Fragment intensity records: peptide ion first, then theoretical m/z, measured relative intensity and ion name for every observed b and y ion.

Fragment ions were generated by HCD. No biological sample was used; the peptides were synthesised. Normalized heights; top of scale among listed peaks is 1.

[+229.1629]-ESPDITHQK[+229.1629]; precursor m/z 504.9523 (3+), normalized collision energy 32
321.20  0.320 y3^2
371.72  0.110 y4^2
376.28  0.330 y1
428.27  0.120 y5^2
446.24  0.060 b2
504.33  1.000 y2
534.31  0.050 y7^2
569.29  0.070 b8^2
641.39  0.210 y3
658.32  0.470 b4
742.44  0.050 y4
771.41  0.160 b5
872.46  0.230 b6

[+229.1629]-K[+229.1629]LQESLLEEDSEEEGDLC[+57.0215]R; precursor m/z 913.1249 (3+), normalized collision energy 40
175.12  0.280 y1
294.22  0.080 b1^2
335.15  0.070 y2
350.76  0.090 b2^2
414.79  0.230 b3^2
448.23  0.540 y3
479.31  0.490 b4^2
522.83  1.000 b5^2
563.26  0.040 y4
579.37  0.430 b6^2
587.43  0.120 b1
620.28  0.210 y5
635.91  0.180 b7^2
700.43  0.140 b8^2
749.32  0.140 y6
764.95  0.030 b9^2
822.47  0.100 b10^2
828.57  0.050 b3
865.98  0.040 b11^2
878.37  0.140 y7
930.50  0.030 b12^2
957.61  0.120 b4
1007.41  0.060 y8
1044.65  0.140 b5
1094.44  0.320 y9
1157.73  0.060 b6
1209.47  0.120 y10
1270.81  0.030 b7
1338.51  0.100 y11
1467.55  0.080 y12
1580.64  0.040 y13

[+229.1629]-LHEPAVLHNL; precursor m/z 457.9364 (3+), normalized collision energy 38
132.10  0.060 y1
240.66  0.390 b2^2
246.14  0.080 y2
305.18  0.250 b3^2
343.25  1.000 b1
353.71  0.320 b4^2
382.23  0.080 y7^2
383.20  0.360 y3
389.23  0.400 b5^2
438.76  0.180 b6^2
480.31  0.950 b2
496.29  0.090 y4
595.36  0.050 y5
609.36  0.420 b3
666.39  0.090 y6
763.45  0.050 y7
777.45  0.090 b5
876.51  0.090 b6
989.60  0.030 b7

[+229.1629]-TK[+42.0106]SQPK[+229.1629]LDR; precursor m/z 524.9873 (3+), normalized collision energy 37
175.12  0.750 y1
290.15  0.020 y2
294.68  0.030 b3^2
331.22  0.040 b1
358.71  0.020 b4^2
403.23  0.020 y3
429.27  0.050 y5^2
493.30  0.030 y6^2
501.32  0.130 b2
536.82  0.050 y7^2
585.87  0.170 b6^2
588.36  0.120 b3
621.87  0.130 y8^2
642.41  0.090 b7^2
699.92  1.000 b8^2
716.41  0.120 b4
857.54  0.050 y5

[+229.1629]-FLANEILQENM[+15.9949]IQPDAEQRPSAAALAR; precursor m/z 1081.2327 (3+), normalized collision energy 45
175.12  0.500 y1
246.16  0.060 y2
359.24  0.040 y3
377.24  0.780 b1
378.72  0.010 y8^2
430.28  0.060 y4
456.77  0.020 y9^2
490.32  0.480 b2
501.31  0.070 y5
520.80  0.150 y10^2
561.36  0.340 b3
572.35  0.070 y6
585.32  0.010 y11^2
620.84  0.310 y12^2
659.38  0.060 y7
675.40  0.420 b4
726.88  0.060 y14^2
756.44  0.560 y8
790.91  0.010 y15^2
804.45  1.000 b5
847.45  0.030 y16^2
917.53  0.420 b6
1030.61  0.170 b7
1040.60  0.020 y10
1158.67  0.050 b8
1240.68  0.030 y12
1287.71  0.030 b9
1401.76  0.010 b10
1452.76  0.010 y14
1548.79  0.010 b11

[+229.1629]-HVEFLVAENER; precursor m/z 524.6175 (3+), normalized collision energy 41
175.12  0.410 y1
184.12  0.060 b1^2
233.65  0.070 b2^2
298.17  0.440 b3^2
304.16  0.050 y2
367.23  0.920 b1
371.71  0.190 b4^2
418.20  0.200 y3
466.30  0.380 b2
547.25  0.200 y4
595.34  1.000 b3
618.28  0.730 y5
717.35  0.490 y6
742.41  0.450 b4
830.44  0.120 y7
855.49  0.080 b5
977.51  0.050 y8